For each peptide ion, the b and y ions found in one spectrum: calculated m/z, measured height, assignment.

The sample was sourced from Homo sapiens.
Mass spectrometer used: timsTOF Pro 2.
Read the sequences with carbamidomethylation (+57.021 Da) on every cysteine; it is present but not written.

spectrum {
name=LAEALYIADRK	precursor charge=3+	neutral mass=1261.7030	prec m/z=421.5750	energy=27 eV
mass,Abundance,assignment
303.2139,61,y(2)
314.1711,39,b(3)
385.2082,42,b(4)
418.2408,59,y(3)
439.7584,26,y(7) 2+
475.2769,21,y(8) 2+
489.2780,100,y(4)
498.2922,13,b(5)
558.8060,30,b(10) 2+
575.3168,26,y(10) 2+
602.3621,69,y(5)
765.4254,24,y(6)
878.5094,24,y(7)
949.5466,19,y(8)
}

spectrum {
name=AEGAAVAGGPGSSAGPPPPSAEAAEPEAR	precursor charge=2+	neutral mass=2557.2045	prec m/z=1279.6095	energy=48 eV
mass,Abundance,assignment
472.2514,100,y(4)
499.2511,57,b(6)
601.2940,80,y(5)
743.3682,63,y(7)
1083.5065,7,b(14)
1321.6383,67,y(13)
}

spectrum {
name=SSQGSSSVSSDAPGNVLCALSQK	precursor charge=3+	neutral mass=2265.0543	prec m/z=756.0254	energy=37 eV
mass,Abundance,assignment
360.1514,31,b(4)
362.2034,26,y(3)
410.2233,32,y(7) 2+
447.1834,36,b(5)
459.7575,27,y(8) 2+
475.2875,22,y(4)
534.2155,27,b(6)
545.2897,23,y(10) 2+
546.3246,24,y(5)
593.8161,100,y(11) 2+
621.2474,25,b(7)
629.3347,43,y(12) 2+
706.3552,50,y(6)
720.3159,25,b(8)
730.3641,31,y(14) 2+
807.3479,26,b(9)
819.4393,69,y(7)
918.5077,19,y(8)
982.4731,29,y(20) 2+
1009.4069,30,b(11)
1080.4440,24,b(12)
1089.5721,14,y(10)
1186.6249,30,y(11)
1257.6620,17,y(12)
1348.5612,28,b(15)
}

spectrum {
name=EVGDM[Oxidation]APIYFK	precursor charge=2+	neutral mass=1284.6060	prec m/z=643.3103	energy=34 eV
mass,Abundance,assignment
294.1812,100,y(2)
401.1667,43,b(4)
457.2445,35,y(3)
548.2021,15,b(5)
570.3286,26,y(4)
619.2392,60,b(6)
667.3813,95,y(5)
738.4185,40,y(6)
885.4539,80,y(7)
1057.5023,63,y(9)
1156.5707,31,y(10)
}

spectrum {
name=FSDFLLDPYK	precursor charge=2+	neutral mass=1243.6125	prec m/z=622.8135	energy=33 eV
mass,Abundance,assignment
310.1761,65,y(2)
350.1347,91,b(3)
407.2289,100,y(3)
497.2031,58,b(4)
522.2559,63,y(4)
610.2871,96,b(5)
635.3399,95,y(5)
748.4240,75,y(6)
895.4924,61,y(7)
1010.5193,76,y(8)
1097.5514,72,y(9)
}

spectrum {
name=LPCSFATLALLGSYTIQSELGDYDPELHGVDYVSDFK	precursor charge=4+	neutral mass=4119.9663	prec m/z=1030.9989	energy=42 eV
mass,Abundance,assignment
294.1812,47,y(2)
371.1747,80,b(3)
753.3672,58,y(13) 2+
758.3719,52,y(6)
777.3600,19,b(7)
873.3989,55,y(7)
890.4440,43,b(8)
961.4811,34,b(9)
978.4365,100,y(17) 2+
1029.4888,36,y(9)
1034.9785,67,y(18) 2+
1074.5652,34,b(10)
1143.0159,6,y(20) 2+
1187.6493,37,b(11)
1207.0452,55,y(21) 2+
1244.6708,30,b(12)
1263.5872,45,y(22) 2+
1314.1111,63,y(23) 2+
1331.7028,27,b(13)
1505.7271,5,y(13)
}

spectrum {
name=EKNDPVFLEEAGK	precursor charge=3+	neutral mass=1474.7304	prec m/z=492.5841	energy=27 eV
mass,Abundance,assignment
275.1714,35,y(3)
372.1878,100,b(3)
404.2140,66,y(4)
487.2147,53,b(4)
533.2566,74,y(5)
646.3406,88,y(6)
665.3197,55,b(12) 2+
683.3359,58,b(6)
793.4091,58,y(7)
}

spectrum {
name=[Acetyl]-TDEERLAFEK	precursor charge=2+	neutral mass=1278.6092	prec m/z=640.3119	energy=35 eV
mass,Abundance,assignment
423.2238,59,y(3)
494.2609,87,y(4)
607.3450,27,y(5)
673.2787,100,b(5)
786.3629,66,b(6)
857.4000,93,b(7)
892.4887,73,y(7)
1133.5110,36,b(9)
}

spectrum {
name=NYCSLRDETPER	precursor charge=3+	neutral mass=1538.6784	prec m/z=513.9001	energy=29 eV
mass,Abundance,assignment
278.1135,58,b(2)
304.1616,72,y(2)
401.2143,89,y(3)
451.7200,60,y(7) 2+
502.2620,54,y(4)
508.2620,60,y(8) 2+
551.7780,89,y(9) 2+
570.2429,67,b(9) 2+
631.7933,98,y(10) 2+
713.3250,100,y(11) 2+
746.3315,18,y(6)
794.3614,26,b(6)
}

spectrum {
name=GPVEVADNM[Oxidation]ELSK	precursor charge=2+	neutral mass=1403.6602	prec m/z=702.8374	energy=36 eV
mass,Abundance,assignment
234.1448,42,y(2)
254.1499,74,b(3)
347.2289,81,y(3)
383.1925,100,b(4)
482.2609,54,b(5)
553.2980,73,b(6)
623.3069,67,y(5)
668.3250,78,b(7)
737.3498,53,y(6)
852.3768,38,y(7)
923.4139,55,y(8)
1022.4823,84,y(9)
1058.4459,44,b(10)
1151.5249,90,y(10)
1171.5299,56,b(11)
1250.5933,58,y(11)
}

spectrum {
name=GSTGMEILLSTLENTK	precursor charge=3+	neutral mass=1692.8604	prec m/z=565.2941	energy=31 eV
mass,Abundance,assignment
362.2034,100,y(3)
491.2460,29,y(4)
563.2130,30,b(6)
566.3346,59,y(10) 2+
604.3301,48,y(5)
676.2971,30,b(7)
705.3777,29,y(6)
789.3811,34,b(8)
792.4098,34,y(7)
905.4938,63,y(8)
1018.5779,15,y(9)
}

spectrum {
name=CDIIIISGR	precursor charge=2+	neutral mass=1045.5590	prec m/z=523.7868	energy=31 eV
mass,Abundance,assignment
276.0649,30,b(2)
319.1725,33,y(3)
389.1489,16,b(3)
432.2565,49,y(4)
502.2330,18,b(4)
545.3406,100,y(5)
615.3171,20,b(5)
658.4246,92,y(6)
771.5087,39,y(7)
886.5356,9,y(8)
}